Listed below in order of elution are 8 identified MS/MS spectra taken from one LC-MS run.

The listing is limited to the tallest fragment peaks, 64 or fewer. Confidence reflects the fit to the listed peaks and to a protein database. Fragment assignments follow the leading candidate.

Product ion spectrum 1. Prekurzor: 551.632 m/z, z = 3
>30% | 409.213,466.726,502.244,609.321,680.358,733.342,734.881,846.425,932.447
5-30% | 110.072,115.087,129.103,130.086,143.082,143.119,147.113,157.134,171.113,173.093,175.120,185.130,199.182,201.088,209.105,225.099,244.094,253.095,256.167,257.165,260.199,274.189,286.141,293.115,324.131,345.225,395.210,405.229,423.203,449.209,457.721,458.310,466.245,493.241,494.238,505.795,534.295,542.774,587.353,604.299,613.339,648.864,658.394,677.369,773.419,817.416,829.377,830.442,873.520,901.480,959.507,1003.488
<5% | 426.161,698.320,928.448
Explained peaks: 175.120: y1 +R, 873.520: y8, 505.795: y9²⁺ +H, 613.339: y12²⁺ +GSA, 648.864: y13²⁺ +A, 677.369: y14²⁺ +G, 734.881: y15²⁺ +D, 185.130: b2 +AL, 680.358: b15-H2O²⁺, 157.134: a2, 244.094: internal-DGA, 110.072: immonium H
Proposed peptide: ALDGAGSAHGALDLKTR
Certainty: high
Competing matches: none found
Backbone bonds with an ion: 7 of 16
Protein: Carboxymuconolactone decarboxylase family protein (C3Y92_16975, A0A4P6HQ56)
Stretches of unproven order: A1-L2, G6-A8, G10-T16
Another precursor seems to contribute: VADHAGFMVR [z=2] - 171.113: b2, 274.189: y2, 286.141: b3, 405.229: y3, 423.203: b4, 494.238: b5, 609.321: y5, 817.416: y7, 932.447: y8, 1003.488: y9

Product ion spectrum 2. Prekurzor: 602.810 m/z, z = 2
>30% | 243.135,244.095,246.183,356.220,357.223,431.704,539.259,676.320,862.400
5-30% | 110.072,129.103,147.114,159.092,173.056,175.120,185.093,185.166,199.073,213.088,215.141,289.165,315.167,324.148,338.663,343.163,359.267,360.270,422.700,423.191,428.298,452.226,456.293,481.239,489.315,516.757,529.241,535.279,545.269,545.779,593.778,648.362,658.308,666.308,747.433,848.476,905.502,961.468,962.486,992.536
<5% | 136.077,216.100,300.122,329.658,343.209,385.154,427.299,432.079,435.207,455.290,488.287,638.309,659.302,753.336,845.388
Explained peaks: 147.114: y1 +K, 535.279: y5, 648.362: y6 +L, 747.433: y7 +V, 848.476: y8 +T, 905.502: y9 +G, 992.536: y10 +S, 213.088: b2 +DP, 300.122: b3 +S, 129.103: y1-H2O, 185.093: a2
Proposed peptide: DPSGTVLSTAEK
Certainty: high
Competing matches: none found
Backbone bonds with an ion: 7 of 11
Protein: Lipoprotein (C3Y92_16400, A0A4P6HPN0)
Stretches of unproven order: D1-P2, S8-E11
Another precursor seems to contribute: DGAVWHSYGGR [z=2] - 173.056: b2, 175.120: y1, 244.095: b3, 289.165: y3, 343.163: b4, 452.226: y4, 529.241: b5, 539.259: y5, 666.308: b6, 676.320: y6, 753.336: b7, 862.400: y7, 961.468: y8

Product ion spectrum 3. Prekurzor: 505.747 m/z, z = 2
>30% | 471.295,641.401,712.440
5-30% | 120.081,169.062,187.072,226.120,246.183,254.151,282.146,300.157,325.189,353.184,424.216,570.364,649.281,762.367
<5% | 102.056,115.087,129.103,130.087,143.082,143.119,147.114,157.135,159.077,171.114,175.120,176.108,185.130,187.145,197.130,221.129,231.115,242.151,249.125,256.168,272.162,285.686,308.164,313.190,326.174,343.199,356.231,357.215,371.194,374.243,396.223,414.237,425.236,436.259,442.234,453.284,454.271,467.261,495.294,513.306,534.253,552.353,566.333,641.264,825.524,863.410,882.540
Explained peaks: 175.120: y1 +R, 534.253: y4 +ETE, 649.281: y5 +D, 762.367: y6 +L, 863.410: y7 +T, 249.125: b2 +FT, 231.115: b2-H2O, 221.129: a2, 102.056: immonium E, 120.081: immonium F
Proposed peptide: FTLDETER
Certainty: high
Competing matches: none found
Backbone bonds with an ion: 5 of 7
Protein: Fumarate reductase iron-sulfur subunit (frdB, A0A4P6HL12)
Stretches of unproven order: E5-E7
Another precursor seems to contribute: EGLAAVPQVK [z=2] - 147.114: y1, 187.072: b2, 246.183: y2, 300.157: b3, 371.194: b4, 374.243: y3, 442.234: b5, 471.295: y4, 570.364: y5, 641.401: y6, 712.440: y7, 825.524: y8, 882.540: y9

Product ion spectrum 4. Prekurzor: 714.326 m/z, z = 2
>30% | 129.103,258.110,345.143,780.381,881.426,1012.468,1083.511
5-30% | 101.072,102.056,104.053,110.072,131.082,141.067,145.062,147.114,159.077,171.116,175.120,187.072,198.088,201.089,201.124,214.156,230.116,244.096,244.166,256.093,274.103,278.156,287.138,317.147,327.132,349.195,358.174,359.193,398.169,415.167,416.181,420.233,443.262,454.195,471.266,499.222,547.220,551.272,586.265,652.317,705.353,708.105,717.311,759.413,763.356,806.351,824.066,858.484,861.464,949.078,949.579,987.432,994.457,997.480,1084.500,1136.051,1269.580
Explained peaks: 147.114: y1 +K, 278.156: y2 +M, 349.195: y3 +A, 420.233: y4 +A, 551.272: y5 +M, 652.317: y6 +T, 780.381: y7 +Q, 881.426: y8 +T, 1012.468: y9 +M, 1083.511: y10 +A, 1269.580: y12 +GE, 159.077: b2 +AS, 345.143: b4 +GE, 416.181: b5 +A, 547.220: b6 +M, 129.103: y1-H2O, 763.356: y7-NH3, 994.457: y9-H2O, 141.067: b2-H2O, 198.088: b3-H2O, 327.132: b4-H2O, 398.169: b5-H2O, 131.082: a2, 317.147: a4, 145.062: internal-SG, 187.072: internal-GE, 201.089: internal-EA, 230.116: internal-TQ, 256.093: internal-SGE-H2O, 258.110: internal-GEA, 274.103: internal-SGE, 101.072: immonium Q, 102.056: immonium E, 104.053: immonium M
Proposed peptide: ASGEAMTQTMAAMK
Certainty: very high
Competing matches: none found
Backbone bonds with an ion: 11 of 13
Protein: Methyl-accepting chemotaxis protein (C3Y92_00965, A0A4P6HHR0)
Stretches of unproven order: A1-S2, G3-E4

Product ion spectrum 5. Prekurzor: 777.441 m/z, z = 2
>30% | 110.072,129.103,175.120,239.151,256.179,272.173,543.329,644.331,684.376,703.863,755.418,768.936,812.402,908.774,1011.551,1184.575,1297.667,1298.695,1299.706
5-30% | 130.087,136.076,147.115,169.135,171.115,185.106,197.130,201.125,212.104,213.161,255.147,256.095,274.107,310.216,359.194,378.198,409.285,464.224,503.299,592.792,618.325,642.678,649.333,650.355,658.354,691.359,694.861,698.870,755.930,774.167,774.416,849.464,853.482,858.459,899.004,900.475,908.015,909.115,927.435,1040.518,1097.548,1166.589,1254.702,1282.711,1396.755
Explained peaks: 175.120: y1 +R, 272.173: y2 +P, 543.329: y5 +ATV, 658.354: y6 +D, 900.475: y8 +LE, 1298.695: y12, 256.179: b2 +VR, 1011.551: b9, 1282.711: b12 +ATV, 255.147: y2-NH3, 239.151: b2-NH3, 1166.589: b11-NH3, 768.936: precursor-NH3²⁺, 1299.706: y12 iso1
Proposed peptide: VRPTTVLEDATVPR
Certainty: high
Competing matches: none found
Backbone bonds with an ion: 6 of 13
Protein: Glycolate oxidase subunit GlcD (C3Y92_09510, A0A4P6HL93)
Stretches of unproven order: V1-R2, P3-V6, L7-E8, A10-V12

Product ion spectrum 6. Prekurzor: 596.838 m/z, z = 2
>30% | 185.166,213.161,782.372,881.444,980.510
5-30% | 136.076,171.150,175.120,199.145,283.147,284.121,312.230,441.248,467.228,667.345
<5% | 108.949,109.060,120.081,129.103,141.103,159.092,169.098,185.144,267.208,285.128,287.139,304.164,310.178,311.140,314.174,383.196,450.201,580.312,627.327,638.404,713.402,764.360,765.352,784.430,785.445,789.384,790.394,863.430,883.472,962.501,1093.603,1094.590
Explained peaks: 175.120: y1 +R, 304.164: y2 +E, 467.228: y3 +Y, 580.312: y4 +I, 667.345: y5 +S, 782.372: y6 +D, 881.444: y7 +V, 980.510: y8 +V, 1093.603: y9 +I, 213.161: b2 +VI, 312.230: b3 +V, 287.139: y2-NH3, 450.201: y3-NH3, 764.360: y6-H2O, 765.352: y6-NH3, 863.430: y7-H2O, 962.501: y8-H2O, 185.166: a2, 171.150: internal-VV-CO, 199.145: internal-VV, 314.174: internal-VVD, 136.076: immonium Y
Proposed peptide: VIVVDSIYER
Certainty: very high
Competing matches: none found
Backbone bonds with an ion: 9 of 9
Protein: L-glutamate gamma-semialdehyde dehydrogenase (C3Y92_01280, A0A4V0YQD7)
Stretches of unproven order: none

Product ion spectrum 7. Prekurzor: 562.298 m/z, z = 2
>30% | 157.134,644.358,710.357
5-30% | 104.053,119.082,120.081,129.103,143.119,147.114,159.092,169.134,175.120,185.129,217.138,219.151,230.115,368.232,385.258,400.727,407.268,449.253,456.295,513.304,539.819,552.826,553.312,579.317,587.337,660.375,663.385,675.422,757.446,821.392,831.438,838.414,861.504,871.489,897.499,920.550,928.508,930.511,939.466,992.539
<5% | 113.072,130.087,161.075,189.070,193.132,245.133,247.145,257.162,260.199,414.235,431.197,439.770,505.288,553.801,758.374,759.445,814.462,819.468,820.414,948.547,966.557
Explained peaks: 147.114: y1 +K, 260.199: y2 +L, 407.268: y3 +F, 579.317: y5 +GD, 710.357: y6 +M, 838.414: y7 +Q, 939.466: y8 +T, 185.129: b2 +AL, 414.235: b4 +TQ, 129.103: y1-H2O, 130.087: y1-NH3, 820.414: y7-H2O, 821.392: y7-NH3, 157.134: a2, 104.053: immonium M, 120.081: immonium F
Proposed peptide: ALTQMGDFLK
Certainty: very high
Competing matches: none found
Backbone bonds with an ion: 7 of 9
Protein: Aminotransferase (C3Y92_19775, A0A4P6HQE7)
Stretches of unproven order: A1-L2, G6-D7
Another precursor seems to contribute: GKDIVFVGGGIGMAPLR [z=3] - 175.120: y1, 385.258: y3, 456.295: y4, 513.304: b5, 587.337: y5, 644.358: y6, 660.375: b6, 757.446: y7, 759.445: b7, 814.462: y8, 871.489: y9, 928.508: y10, 930.511: b10

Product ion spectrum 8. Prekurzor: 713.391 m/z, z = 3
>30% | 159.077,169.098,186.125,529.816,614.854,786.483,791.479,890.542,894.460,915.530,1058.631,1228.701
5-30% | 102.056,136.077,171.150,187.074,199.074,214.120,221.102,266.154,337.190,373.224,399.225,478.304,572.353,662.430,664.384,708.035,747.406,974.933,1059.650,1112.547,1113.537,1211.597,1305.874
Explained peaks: 478.304: y4, 662.430: y6 +AI, 791.479: y7 +E, 890.542: y8 +V, 1058.631: y10 +PA, 529.816: y10²⁺, 187.074: b2 +DA, 159.077: a2, 266.154: internal-APP, 337.190: internal-APPA, 102.056: immonium E
Proposed peptide: DAPPAELGLSEPAVEAIFALK
Certainty: high
Competing matches: none found
Backbone bonds with an ion: 6 of 20
Protein: Periplasmic chaperone PpiD (C3Y92_03140, A0A4P6HMG5)
Stretches of unproven order: D1-A2, P3-E11, P12-A13, A16-I17, F18-K21

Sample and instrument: Experimental condition: material: cells; genotype: wild type; treatment: electron donor: methanol; dose: 20 mM; medium: sulfate basal medium with cobalt and vitamin B12; time: mid-exponential phase. enzyme=trypsin. Acquisition: HCD on Orbitrap Exploris 480.